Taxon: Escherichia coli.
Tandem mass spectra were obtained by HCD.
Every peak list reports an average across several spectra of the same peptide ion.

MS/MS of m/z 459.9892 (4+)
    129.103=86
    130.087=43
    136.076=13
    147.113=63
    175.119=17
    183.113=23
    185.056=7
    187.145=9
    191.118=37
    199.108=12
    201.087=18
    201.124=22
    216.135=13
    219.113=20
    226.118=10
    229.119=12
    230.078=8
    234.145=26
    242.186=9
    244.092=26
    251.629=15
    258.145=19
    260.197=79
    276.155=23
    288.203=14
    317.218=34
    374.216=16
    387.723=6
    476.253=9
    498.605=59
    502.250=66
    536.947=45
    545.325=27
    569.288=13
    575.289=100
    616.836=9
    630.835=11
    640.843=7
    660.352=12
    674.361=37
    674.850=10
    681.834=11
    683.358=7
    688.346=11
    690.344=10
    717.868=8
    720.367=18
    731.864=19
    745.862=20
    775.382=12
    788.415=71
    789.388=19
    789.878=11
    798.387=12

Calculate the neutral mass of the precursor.
A neutral mass of 1835.928 Da follows from (m/z − 1.00728) × 4.

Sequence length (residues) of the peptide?
It has 16 residues.

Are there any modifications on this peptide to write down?
No, none.

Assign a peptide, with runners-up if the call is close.
LDDGRIYQRPFGGQSK
Match probability: 99%

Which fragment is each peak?
129.103 → y1-18
130.087 → y1-17
136.076 → Imm-Y
147.113 → y1
201.124 → a2
216.135 → y2-18
229.119 → b2
234.145 → y2
498.605 → y13^3+
536.947 → y14^3+
575.289 → y15^3+
640.843 → y11^2+
720.367 → y7

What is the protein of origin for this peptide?
Succinate dehydrogenase flavoprotein subunit (sdhA, P0AC41), residues 109 to 124.

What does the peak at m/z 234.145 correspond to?
Identity of m/z 234.145: y2 - the last 2 residues (SK), charge 1+.

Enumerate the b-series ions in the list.
b2.